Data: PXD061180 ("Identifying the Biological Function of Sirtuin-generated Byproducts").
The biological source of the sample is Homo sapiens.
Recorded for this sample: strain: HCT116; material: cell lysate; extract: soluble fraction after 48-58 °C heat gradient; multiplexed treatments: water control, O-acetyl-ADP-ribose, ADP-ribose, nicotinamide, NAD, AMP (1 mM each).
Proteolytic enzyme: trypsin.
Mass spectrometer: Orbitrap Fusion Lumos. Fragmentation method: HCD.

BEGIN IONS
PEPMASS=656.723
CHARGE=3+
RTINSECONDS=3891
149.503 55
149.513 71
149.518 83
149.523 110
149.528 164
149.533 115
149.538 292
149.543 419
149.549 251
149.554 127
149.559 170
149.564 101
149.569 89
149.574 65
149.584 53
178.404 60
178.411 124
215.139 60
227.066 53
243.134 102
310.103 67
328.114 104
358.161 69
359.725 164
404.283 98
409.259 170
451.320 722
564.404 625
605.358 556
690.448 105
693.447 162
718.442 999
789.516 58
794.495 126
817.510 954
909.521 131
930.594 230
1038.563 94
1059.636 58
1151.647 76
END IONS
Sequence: [+304.2071]-VSNLVIEDTELK[+304.2071]
Confidence: 99%
Cleavages seen: 10 of 11; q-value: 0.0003; From protein: Adenylyl cyclase-associated protein 1 (CAP1, Q01518); Position in protein: 337-348; Observed mass: 1967.147 Da; Cleavage: one end was not made by the enzyme; Order not fixed by the main ion series: S2-N3
Ion assignments: 215.139 (int IE-CO), 243.134 (int IE), 358.161 (int IED), 404.283 (b1), 451.320 (y1), 564.404 (y2), 605.358 (b3), 690.448 (a4), 693.447 (y3), 718.442 (b4), 789.516 (a5), 794.495 (y4), 817.510 (b5), 909.521 (y5), 930.594 (b6), 1038.563 (y6), 1059.636 (b7), 1151.647 (y7)